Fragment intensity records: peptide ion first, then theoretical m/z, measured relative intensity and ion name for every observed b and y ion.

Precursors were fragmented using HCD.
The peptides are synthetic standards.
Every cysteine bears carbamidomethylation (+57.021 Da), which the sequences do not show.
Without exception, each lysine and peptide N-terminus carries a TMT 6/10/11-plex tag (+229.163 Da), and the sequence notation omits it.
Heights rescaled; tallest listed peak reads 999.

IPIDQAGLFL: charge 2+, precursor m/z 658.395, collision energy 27
132.102[13] [y1], 279.170[881] [y2]
343.254[105] [b1], 392.254[26] [y3]
553.391[105] [b3], 668.418[131] [b4]
796.477[131] [b5], 867.514[145] [b6]
924.535[999] [b7], 973.535[13] [y9]
1037.619[815] [b8], 1184.688[13] [b9]

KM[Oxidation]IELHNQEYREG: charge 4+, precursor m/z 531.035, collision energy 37
294.218[102] [b1^2], 361.183[119] [y3]
367.735[85] [b2^2], 409.583[85] [b6^3]
424.277[135] [b3^2], 447.597[119] [b7^3]
448.199[17] [y7^2], 488.799[999] [b4^2]
490.283[51] [b8^3], 516.728[203] [y8^2]
524.246[643] [y4], 533.297[34] [b9^3]
545.341[694] [b5^2], 573.270[51] [y9^2]
587.428[17] [b1], 613.870[85] [b6^2]
653.289[390] [y5], 670.892[34] [b7^2]
781.348[339] [y6], 895.390[406] [y7]
976.590[17] [b4], 1032.449[51] [y8]

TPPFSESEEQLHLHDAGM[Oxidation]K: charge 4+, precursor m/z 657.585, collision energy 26
331.218[285] [b1], 376.276[214] [y1]
383.702[143] [y5^2], 428.271[143] [b2]
452.231[143] [y6^2], 465.585[71] [y10^3]
508.599[285] [y11^3], 508.773[214] [y7^2]
523.311[71] [y2], 551.614[71] [y12^3]
577.303[642] [y8^2], 580.333[285] [y3]
580.624[642] [y13^3], 621.314[143] [b14^3]
623.638[214] [y14^3], 633.845[571] [y9^2]
651.370[285] [y4], 652.649[428] [y15^3]
659.657[571] [b15^3], 672.392[999] [b4]
683.336[500] [b16^3], 697.874[571] [y10^2]
702.343[214] [b17^3], 751.355[71] [b18^3]
759.424[285] [b5], 762.396[856] [y11^2]
766.397[285] [y5], 806.396[143] [b12^2]
826.917[571] [y12^2], 862.938[143] [b13^2]
870.433[856] [y13^2], 888.466[357] [b6]
931.468[143] [b14^2], 934.954[214] [y14^2]
975.498[71] [b7], 978.470[285] [y15^2]
988.981[71] [b15^2], 1053.010[71] [b17^2]
1104.541[143] [b8]

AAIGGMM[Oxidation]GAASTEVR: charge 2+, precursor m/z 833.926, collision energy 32
175.119[490] [y1], 274.187[799] [y2]
301.207[609] [b1], 372.244[999] [b2]
403.230[70] [y3], 485.328[789] [b3]
504.278[100] [y4], 542.350[260] [b4]
591.310[60] [y5], 599.371[100] [b5]
662.347[100] [y6], 730.412[230] [b6]
733.384[50] [y7], 790.405[230] [y8]
877.447[50] [b7], 934.469[40] [b8]
1005.506[50] [b9], 1076.543[70] [b10]
1125.503[50] [y11], 1182.524[210] [y12]
1295.608[80] [y13], 1366.645[70] [y14]

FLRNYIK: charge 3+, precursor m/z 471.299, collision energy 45
323.716[210] [b3^2], 376.276[999] [y1]
377.239[989] [b1], 380.737[90] [b4^2]
461.787[10] [y5^2], 489.360[340] [y2]
490.323[420] [b2], 646.424[20] [b3]
652.423[90] [y3], 760.467[10] [b4]
766.466[80] [y4], 923.530[20] [b5]